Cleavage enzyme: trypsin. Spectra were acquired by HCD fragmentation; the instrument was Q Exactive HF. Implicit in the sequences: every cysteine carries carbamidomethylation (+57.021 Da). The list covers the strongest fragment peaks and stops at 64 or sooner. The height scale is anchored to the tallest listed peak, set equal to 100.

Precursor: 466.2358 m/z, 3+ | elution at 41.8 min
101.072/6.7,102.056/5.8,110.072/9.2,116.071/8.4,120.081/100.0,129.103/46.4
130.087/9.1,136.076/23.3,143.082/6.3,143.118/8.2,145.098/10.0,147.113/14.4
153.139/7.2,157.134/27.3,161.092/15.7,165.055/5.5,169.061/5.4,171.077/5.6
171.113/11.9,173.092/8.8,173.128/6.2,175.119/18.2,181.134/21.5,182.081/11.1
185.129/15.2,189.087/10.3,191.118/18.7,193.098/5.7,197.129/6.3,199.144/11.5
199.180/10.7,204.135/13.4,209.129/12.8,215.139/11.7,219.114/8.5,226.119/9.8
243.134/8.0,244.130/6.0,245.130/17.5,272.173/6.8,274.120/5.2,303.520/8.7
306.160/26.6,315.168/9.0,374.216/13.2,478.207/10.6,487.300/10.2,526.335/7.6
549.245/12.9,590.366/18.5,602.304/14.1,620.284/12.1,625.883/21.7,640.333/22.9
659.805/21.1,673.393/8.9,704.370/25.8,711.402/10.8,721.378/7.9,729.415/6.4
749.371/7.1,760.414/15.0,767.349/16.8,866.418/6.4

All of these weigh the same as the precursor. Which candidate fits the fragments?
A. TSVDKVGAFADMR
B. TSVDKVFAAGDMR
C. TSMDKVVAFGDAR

B - TSVDKVFAAGDMR. Matching the b and y ions to the spectrum gives 5 for A, 8 for B and 2 for C.

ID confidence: near certain
Assignments: 120.081 -> imm F, 306.160 -> y2, 175.119 -> y1, 767.349 -> y7, 161.092 -> a2, 549.245 -> y5, 620.284 -> y6, 478.207 -> y4, 189.087 -> b2, 866.418 -> y8, 171.077 -> b2-H2O